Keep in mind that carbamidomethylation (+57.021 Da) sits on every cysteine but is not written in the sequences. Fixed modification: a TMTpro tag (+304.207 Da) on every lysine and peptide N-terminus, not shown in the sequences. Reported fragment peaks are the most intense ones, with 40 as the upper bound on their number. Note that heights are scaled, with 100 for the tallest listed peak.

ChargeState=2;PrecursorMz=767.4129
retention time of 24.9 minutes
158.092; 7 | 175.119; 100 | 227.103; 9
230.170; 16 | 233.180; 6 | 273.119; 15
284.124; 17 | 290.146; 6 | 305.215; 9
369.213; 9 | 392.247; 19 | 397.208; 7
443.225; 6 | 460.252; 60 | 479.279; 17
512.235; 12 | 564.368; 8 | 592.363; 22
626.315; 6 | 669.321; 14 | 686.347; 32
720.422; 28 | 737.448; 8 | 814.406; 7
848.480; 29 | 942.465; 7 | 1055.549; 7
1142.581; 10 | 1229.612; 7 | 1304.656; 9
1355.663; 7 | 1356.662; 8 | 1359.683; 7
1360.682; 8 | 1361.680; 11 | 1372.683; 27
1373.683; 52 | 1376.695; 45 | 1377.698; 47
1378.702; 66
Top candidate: SSLQQPEGIDR (99%)
Molecular formula: C58[13C]7H109N17[15N]2O23; Precursor mass error: -0.4 ppm; Share of listed intensity explained: 57%; Bond coverage: 8 of 10; Protein match: Phosphodiesterase (Pde1a, A0A8I5Y792); Protein's organism: Rattus norvegicus; Neutral mass: 1532.811 Da; Residues whose order the peaks leave open: P6-E7, G8-I9
Peak labels: {"y1": 175.12, "y2": 290.15, "y4": 460.25, "y6": 686.35, "y7": 814.41, "y8": 942.47, "y9": 1055.55, "y10": 1142.58, "b1": 392.25, "b2": 479.28, "b3": 592.36, "b4": 720.42, "b5": 848.48, "y1-NH3": 158.09, "y2-NH3": 273.12, "y4-NH3": 443.23, "y6-NH3": 669.32, "a3": 564.37, "internal-PE": 227.10, "internal-PEG": 284.12, "internal-PEGI": 397.21, "internal-PEGID": 512.24, "whole tag": 305.22}

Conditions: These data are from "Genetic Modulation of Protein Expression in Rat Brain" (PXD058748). The sample is from Rattus norvegicus. Conditions of this sample: material: whole brain. Peptides were generated by digestion with trypsin. Spectra were recorded on Orbitrap Fusion using HCD fragmentation.